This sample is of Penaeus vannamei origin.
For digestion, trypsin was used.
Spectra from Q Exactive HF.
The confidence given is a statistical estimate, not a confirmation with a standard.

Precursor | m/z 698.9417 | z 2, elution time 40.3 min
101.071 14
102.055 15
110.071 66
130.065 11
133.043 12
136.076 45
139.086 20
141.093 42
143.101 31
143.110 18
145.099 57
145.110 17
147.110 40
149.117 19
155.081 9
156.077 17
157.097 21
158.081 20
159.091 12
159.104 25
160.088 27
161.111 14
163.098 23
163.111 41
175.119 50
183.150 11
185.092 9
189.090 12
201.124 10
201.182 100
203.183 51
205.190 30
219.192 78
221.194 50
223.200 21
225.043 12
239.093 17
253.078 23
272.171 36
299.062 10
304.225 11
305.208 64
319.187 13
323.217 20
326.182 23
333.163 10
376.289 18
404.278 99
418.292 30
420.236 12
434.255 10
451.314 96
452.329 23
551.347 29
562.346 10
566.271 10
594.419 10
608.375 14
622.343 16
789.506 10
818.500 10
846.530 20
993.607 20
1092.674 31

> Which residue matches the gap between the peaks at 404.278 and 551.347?
The gap equals 147.069 and corresponds to phenylalanine (F), which has a residue mass of 147.068.

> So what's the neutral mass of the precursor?
The m/z less the proton mass (1.00728), all multiplied by 2, is 1395.869 Da.

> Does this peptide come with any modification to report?
Yes, it has an iTRAQ 8-plex tag on the N-terminus and an iTRAQ 8-plex tag on K7.

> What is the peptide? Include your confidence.
[iTRAQ8plex]-VFGPLQK[iTRAQ8plex], probable

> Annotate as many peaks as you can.
imm Q = 101.071; tag ion = 305.208; a1 = 376.289; b1 = 404.278; y1 = 451.314; b2 = 551.347; y2-NH3 = 562.346; b3 = 608.375; y4 = 789.506; b5 = 818.500; y5 = 846.530; y6 = 993.607